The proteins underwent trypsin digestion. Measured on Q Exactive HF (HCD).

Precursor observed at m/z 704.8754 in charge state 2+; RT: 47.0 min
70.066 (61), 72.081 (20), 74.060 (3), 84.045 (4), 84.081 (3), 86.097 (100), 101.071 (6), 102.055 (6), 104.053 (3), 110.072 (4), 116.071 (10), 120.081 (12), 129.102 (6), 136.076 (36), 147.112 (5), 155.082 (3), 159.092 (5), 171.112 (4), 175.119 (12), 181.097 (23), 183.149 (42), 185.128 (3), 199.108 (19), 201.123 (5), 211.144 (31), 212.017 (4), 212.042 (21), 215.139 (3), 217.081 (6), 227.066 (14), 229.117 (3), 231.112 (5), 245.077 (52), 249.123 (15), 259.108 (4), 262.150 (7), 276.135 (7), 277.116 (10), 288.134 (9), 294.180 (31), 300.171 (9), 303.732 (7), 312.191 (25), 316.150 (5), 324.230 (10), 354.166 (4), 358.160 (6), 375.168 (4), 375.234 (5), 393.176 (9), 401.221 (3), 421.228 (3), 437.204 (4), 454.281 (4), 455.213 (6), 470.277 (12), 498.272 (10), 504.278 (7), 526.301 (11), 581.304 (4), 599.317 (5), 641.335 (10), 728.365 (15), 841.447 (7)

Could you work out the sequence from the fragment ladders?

Precursor m/z 704.8754, charge 2+, neutral mass 1407.736 Da.

y ions, from the C-terminus, starting at water plus a proton (19.018):
y1 175.119: +156.101 = R
y2 262.150: +87.031 = S
y3 375.234: +113.084 = L/I
y4 504.278: +129.044 = E
y5 641.335: +137.057 = H
y6 728.365: +87.030 = S
y7 841.447: +113.082 = L/I
MH+ exceeds the last y ion by 567.30, corresponding to a stretch of undetermined residues

b series (read from the N-terminus; start 1.007, a proton):
b2 245.077: +244.070 = a gap that fits D + E, or M(+15.99) + P (order open)
b3 358.160: +113.083 = L/I
b4 455.213: +97.053 = P

Given the precursor mass, the b ion at 455.213 and the y ion at 841.447 break bonds that are 113.09 apart: L/I

Sequence with mass gaps: <gap 244.070>LPLLSHELSR. Read L as L or I.

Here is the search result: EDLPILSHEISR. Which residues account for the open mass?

ED accounts for the 244.070 gap (calc. 244.070).
Peptide mass: 1407.736 Da (calculated).

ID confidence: firm
Marked peaks: 86.097 is imm. L/I, 70.066 is imm. P, 245.077 is b2+, 183.149 is internal LP-CO, 211.144 is internal LP, 728.365 is y6+, 227.066 is b2-H2O+, 175.119 is y1+, 526.301 is y9++, 641.335 is y5+, 324.230 is internal LPI, 841.447 is y7+, 504.278 is y4+, 262.150 is y2+, 358.160 is b3+, 217.081 is a2+, 102.055 is a1+, 455.213 is b4+, 375.234 is y3+, 201.123 is internal LS, 110.072 is imm. H, 437.204 is b4-H2O+, 84.045 is imm. E-H2O, 229.117 is internal DL, 421.228 is y7++